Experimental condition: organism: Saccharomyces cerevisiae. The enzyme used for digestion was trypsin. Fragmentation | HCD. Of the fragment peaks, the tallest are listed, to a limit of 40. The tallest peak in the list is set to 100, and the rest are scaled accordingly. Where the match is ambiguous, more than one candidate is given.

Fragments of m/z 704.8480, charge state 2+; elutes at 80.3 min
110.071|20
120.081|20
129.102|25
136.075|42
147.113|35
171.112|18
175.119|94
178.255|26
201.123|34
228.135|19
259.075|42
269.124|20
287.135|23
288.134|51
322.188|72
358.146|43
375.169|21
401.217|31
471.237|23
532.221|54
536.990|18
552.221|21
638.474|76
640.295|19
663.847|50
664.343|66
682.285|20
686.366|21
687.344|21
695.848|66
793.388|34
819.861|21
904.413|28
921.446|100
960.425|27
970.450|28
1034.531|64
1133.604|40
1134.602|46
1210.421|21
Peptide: QM(+15.99)VIQEVQDFR
ID confidence: 99%
Not ruled out: nothing close
Monoisotopic mass: 1407.6816 Da
Error: -0.1 ppm
Intensity explained: 50%
Bond coverage: 7 of 10
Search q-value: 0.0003
Neutral mass: 1407.681 Da
Order not shown by the fragments: Q1-M2, V7-D9
Ions assigned:
- Imm-F, 120.081
- y1, 175.119
- int VQ, 228.135
- b2-NH3, 259.075
- y2, 322.188
- b3-NH3, 358.146
- b3, 375.169
- y5, 664.343
- prec-H2O^2, 695.848
- y6, 793.388
- y7-NH3, 904.413
- y7, 921.446
- y8, 1034.531
- y9, 1133.604
- y9 M+1, 1134.602